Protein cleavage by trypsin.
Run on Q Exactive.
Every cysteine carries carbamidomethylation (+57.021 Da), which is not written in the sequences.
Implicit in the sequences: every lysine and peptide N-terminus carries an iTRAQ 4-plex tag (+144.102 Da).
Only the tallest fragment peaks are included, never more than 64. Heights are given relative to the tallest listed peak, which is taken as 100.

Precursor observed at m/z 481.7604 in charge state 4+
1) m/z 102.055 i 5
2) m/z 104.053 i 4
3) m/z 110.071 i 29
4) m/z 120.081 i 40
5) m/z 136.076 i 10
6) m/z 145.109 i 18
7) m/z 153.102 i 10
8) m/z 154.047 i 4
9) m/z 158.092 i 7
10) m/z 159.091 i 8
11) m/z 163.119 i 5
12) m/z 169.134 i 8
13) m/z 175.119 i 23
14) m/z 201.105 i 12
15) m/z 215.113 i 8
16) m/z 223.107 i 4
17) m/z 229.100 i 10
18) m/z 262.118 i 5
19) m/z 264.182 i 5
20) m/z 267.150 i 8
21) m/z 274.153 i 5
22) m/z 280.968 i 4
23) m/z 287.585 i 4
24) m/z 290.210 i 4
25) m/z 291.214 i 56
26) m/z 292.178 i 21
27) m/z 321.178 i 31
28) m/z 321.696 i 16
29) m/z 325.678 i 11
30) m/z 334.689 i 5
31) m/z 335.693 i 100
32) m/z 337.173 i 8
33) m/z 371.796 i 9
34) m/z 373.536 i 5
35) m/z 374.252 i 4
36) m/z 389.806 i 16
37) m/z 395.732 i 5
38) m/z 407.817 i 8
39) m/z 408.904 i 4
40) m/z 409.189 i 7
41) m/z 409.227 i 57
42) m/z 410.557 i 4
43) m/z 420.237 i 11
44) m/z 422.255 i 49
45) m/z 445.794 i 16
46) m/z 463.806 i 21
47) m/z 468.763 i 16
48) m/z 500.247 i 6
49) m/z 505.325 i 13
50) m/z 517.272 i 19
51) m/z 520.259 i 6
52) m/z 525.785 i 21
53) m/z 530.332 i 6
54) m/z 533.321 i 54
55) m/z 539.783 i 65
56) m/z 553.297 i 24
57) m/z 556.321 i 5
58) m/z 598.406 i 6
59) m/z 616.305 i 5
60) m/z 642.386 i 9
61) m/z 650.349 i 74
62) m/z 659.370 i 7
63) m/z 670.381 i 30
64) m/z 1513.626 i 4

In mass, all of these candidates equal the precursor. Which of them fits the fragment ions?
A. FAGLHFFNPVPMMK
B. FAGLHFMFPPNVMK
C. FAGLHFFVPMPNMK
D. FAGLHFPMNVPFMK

(A)

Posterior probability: 99%
Matched peaks:
mz,ion
335.69,b5²⁺
650.35,y4
539.78,b8²⁺
409.23,b6²⁺
291.21,y1
533.32,b4
422.26,y2
120.08,immonium F
670.38,b5
110.07,immonium H
553.30,y3
292.18,b1
145.11,intact tag
505.33,a4
201.11,internal PM-CO
325.68,y4²⁺
420.24,b3
229.10,internal PM
642.39,a5
409.19,internal FFN
262.12,internal FN
264.18,a1
104.05,immonium M